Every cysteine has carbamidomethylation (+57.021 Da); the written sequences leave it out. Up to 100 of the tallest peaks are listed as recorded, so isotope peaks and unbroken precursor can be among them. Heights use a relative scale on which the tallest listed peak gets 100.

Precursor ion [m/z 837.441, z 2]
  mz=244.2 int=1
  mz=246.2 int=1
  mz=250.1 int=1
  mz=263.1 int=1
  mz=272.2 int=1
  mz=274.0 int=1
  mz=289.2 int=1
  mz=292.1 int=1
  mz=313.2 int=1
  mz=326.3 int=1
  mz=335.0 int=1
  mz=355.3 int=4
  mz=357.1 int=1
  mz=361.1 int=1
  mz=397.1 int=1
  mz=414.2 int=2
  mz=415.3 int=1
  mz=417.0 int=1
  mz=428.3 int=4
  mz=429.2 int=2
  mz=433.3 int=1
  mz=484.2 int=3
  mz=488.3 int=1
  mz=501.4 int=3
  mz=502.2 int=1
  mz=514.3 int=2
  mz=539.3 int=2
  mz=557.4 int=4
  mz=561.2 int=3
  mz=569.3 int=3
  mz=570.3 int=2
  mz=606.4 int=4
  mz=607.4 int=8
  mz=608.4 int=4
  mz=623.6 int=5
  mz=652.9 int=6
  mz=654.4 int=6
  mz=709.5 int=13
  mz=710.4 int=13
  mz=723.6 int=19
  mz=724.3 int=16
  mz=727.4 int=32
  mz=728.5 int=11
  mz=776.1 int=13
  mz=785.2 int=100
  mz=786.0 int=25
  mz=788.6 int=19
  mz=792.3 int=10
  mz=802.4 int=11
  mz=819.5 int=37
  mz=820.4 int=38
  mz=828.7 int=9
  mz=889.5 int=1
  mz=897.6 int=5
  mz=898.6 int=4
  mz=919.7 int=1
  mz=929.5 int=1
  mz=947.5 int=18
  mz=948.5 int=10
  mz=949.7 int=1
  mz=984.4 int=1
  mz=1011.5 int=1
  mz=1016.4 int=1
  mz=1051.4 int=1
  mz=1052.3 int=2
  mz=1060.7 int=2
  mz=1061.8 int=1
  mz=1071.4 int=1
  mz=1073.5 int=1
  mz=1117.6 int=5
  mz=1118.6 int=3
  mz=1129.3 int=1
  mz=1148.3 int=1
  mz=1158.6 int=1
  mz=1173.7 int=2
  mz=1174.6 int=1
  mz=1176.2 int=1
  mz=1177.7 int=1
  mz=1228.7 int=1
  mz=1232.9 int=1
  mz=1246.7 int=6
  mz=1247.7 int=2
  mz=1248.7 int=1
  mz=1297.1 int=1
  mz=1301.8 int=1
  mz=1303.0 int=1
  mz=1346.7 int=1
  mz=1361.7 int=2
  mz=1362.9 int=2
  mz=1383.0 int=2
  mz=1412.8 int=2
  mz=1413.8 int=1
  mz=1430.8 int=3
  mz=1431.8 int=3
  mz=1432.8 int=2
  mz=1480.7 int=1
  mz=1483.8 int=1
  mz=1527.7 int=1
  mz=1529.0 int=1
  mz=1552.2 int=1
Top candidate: ALKDEGYAVPEKEPK
Assignment confidence: very high
Elemental formula: C75H120N18O25
Calculated monoisotopic mass: 1672.8672 Da
Share of listed intensity explained: 33%
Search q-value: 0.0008
Protein match: rRNA-processing protein FYV7 (FYV7, Q12247)
Position in protein: 39-53
Taxon: Saccharomyces cerevisiae
Observed mass: 1672.867 Da
Fragment assignments: 501.4 y4; 727.4 y6 +PE; 897.6 y8 +AV; 1117.6 y10 +GY; 1246.7 y11 +E; 428.3 b4; 557.4 b5 +E; 947.5 b9; 1173.7 b11 +PE; 1430.8 b13 +KE; 355.3 y3-H2O; 709.5 y6-H2O; 1412.8 b13-H2O; 820.4 a8; 828.7 precursor-H2O 2+; 502.2 y4 M+1; 728.5 y6 M+1; 898.6 y8 M+1; 948.5 b9 M+1; 1118.6 y10 M+1; 1174.6 b11 M+1; 1247.7 y11 M+1

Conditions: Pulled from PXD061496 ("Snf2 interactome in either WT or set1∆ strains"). Sampled organism(s): Saccharomyces cerevisiae. The sample: material: Snf2-GFP affinity purification; extract: GFP nanobody pull-down, in-gel trypsin digest. Cleaved with trypsin. Spectrometer: Orbitrap Fusion. MS2 resolution: low (0.5 m/z tolerance).